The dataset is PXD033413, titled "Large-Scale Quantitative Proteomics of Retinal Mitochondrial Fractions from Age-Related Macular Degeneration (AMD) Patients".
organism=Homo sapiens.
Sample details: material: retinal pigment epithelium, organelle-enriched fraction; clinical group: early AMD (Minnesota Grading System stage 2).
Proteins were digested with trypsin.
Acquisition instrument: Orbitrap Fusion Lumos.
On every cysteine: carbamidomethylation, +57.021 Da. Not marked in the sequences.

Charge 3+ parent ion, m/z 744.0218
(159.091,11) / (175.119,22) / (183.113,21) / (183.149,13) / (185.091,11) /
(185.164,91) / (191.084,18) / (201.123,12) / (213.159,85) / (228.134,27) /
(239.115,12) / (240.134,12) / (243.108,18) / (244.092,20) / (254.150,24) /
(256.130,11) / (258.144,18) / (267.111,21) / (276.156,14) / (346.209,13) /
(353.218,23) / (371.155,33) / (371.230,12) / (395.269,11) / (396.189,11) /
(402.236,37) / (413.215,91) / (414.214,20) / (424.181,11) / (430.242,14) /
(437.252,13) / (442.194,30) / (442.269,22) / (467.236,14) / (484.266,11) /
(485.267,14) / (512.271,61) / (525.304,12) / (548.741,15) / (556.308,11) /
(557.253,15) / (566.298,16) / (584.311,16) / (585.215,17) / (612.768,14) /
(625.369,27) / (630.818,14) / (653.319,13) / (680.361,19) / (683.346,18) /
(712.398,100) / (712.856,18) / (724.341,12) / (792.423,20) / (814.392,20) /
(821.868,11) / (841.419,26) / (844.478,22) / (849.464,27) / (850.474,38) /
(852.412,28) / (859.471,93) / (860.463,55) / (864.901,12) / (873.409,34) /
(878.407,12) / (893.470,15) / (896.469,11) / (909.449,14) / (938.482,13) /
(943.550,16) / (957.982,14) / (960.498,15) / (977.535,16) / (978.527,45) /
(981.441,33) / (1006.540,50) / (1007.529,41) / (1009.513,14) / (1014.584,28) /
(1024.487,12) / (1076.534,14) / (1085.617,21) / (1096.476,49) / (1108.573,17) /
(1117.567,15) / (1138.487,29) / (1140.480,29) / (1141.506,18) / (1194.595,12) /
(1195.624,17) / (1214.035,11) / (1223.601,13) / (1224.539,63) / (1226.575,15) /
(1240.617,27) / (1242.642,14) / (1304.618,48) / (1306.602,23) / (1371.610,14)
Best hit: LNFHPDQEDQFFSLVHEK
Confidence: 0.99
Bonds covered: 12 of 17; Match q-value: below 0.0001; Taxon: Homo sapiens; Residues whose order the peaks leave open: L1-N2, F3-H4, P5-D6, L14-V15, E17-K18
Peak identities:
ion	m/z
y6	712.398
y7	859.471
y3	413.215
b10	1224.539
b4	512.271
y8	1006.540
b9	1096.476
b8	981.441
b7	852.412
y5	625.369
b2	228.134
y2-H2O	258.144
internal PDQED	585.215
y9-NH3	1117.567
b9 2+	548.741
b10 2+	612.768
y2	276.156
b11	1371.610
y7 2+	430.242
internal SLVH	437.252
b6	724.341
a4	484.266
y3-NH3	396.189